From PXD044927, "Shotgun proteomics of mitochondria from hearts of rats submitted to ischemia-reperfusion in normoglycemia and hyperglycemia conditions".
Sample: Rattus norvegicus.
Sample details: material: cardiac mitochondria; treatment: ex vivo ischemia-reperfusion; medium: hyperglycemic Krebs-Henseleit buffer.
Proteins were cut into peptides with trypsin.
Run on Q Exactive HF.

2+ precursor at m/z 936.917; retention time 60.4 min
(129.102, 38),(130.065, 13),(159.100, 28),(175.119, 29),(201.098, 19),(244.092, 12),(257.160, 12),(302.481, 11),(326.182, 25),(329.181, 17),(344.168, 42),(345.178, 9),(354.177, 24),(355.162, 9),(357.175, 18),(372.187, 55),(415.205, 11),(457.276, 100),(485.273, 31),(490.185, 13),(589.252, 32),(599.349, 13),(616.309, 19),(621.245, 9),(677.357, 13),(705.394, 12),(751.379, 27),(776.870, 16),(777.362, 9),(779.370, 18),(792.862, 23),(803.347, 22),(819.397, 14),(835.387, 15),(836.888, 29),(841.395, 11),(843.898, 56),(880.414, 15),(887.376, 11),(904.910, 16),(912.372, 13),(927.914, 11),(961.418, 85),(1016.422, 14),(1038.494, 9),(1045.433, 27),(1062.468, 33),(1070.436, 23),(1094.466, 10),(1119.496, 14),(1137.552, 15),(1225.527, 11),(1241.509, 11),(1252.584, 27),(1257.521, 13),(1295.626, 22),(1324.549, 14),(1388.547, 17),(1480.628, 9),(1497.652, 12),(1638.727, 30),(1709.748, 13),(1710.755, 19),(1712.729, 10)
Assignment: KGADIMYTGTVDC[Nethylmaleimide]W[Dioxidation]R (prob. 75%); or KGADIM[Dioxidation]YTGTVDC[Nethylmaleimide]WR (prob. 5%)
Observed mass: 1871.819 Da
Peak annotations for the first candidate:
(129.102, 38) unknown,(130.065, 13) unknown,(159.100, 28) unknown,(175.119, 29) y1,(201.098, 19) unknown,(244.092, 12) int(GAD),(257.160, 12) b3,(302.481, 11) unknown,(326.182, 25) unknown,(329.181, 17) unknown,(344.168, 42) unknown,(345.178, 9) unknown,(354.177, 24) b4-H2O,(355.162, 9) b4-NH3,(357.175, 18) int(GADI),(372.187, 55) b4,(415.205, 11) unknown,(457.276, 100) a5,(485.273, 31) b5,(490.185, 13) unknown,(589.252, 32) unknown,(599.349, 13) unknown,(616.309, 19) b6,(621.245, 9) y3,(677.357, 13) unknown,(705.394, 12) unknown,(751.379, 27) a7,(776.870, 16) unknown,(777.362, 9) unknown,(779.370, 18) b7,(792.862, 23) unknown,(803.347, 22) unknown,(819.397, 14) unknown,(835.387, 15) unknown,(836.888, 29) unknown,(841.395, 11) unknown,(843.898, 56) unknown,(880.414, 15) b8,(887.376, 11) unknown,(904.910, 16) unknown,(912.372, 13) unknown,(927.914, 11) precursor-H2O++,(961.418, 85) unknown,(1016.422, 14) unknown,(1038.494, 9) b10,(1045.433, 27) unknown,(1062.468, 33) unknown,(1070.436, 23) unknown,(1094.466, 10) y8,(1119.496, 14) unknown,(1137.552, 15) b11,(1225.527, 11) unknown,(1241.509, 11) unknown,(1252.584, 27) b12,(1257.521, 13) y9,(1295.626, 22) unknown,(1324.549, 14) unknown,(1388.547, 17) y10,(1480.628, 9) b13,(1497.652, 12) unknown,(1638.727, 30) unknown,(1709.748, 13) unknown,(1710.755, 19) unknown,(1712.729, 10) unknown